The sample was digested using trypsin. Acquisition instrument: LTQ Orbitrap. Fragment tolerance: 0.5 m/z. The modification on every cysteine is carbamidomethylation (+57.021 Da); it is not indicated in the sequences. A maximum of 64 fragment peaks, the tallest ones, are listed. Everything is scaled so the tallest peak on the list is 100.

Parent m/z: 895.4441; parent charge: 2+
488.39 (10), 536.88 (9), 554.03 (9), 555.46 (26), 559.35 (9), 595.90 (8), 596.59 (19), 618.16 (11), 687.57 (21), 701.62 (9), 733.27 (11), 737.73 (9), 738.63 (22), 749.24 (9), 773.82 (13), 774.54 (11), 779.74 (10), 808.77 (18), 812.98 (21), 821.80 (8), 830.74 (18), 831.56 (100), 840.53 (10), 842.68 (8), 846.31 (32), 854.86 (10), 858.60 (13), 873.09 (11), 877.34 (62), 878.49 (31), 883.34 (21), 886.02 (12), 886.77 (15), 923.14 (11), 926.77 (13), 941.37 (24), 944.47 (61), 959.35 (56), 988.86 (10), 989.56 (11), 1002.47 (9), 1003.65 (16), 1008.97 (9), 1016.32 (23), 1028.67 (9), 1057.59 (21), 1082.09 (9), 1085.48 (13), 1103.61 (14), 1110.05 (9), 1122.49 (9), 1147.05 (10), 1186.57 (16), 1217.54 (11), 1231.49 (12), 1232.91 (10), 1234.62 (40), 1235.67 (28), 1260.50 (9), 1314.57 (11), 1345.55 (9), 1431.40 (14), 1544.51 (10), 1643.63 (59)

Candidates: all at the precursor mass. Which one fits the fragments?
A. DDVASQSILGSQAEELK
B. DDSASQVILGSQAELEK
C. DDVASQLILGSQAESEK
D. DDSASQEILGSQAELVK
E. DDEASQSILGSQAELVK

Pick D, DDSASQEILGSQAELVK.

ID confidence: 99%
Fragment ions: 831.56 y8; 944.47 y9; 1643.63 b16; 959.35 b9; 846.31 b8; 941.37 b9-H2O; 1016.32 b10; 687.57 y6; 1057.59 y10; 1186.57 y11; 1103.61 b11; 1431.40 b14; 1085.48 b11-H2O; 1231.49 b12; 774.54 y7; 1314.57 y12; 733.27 b7; 1544.51 b15; 488.39 y4; 559.35 y5; 701.62 y13^2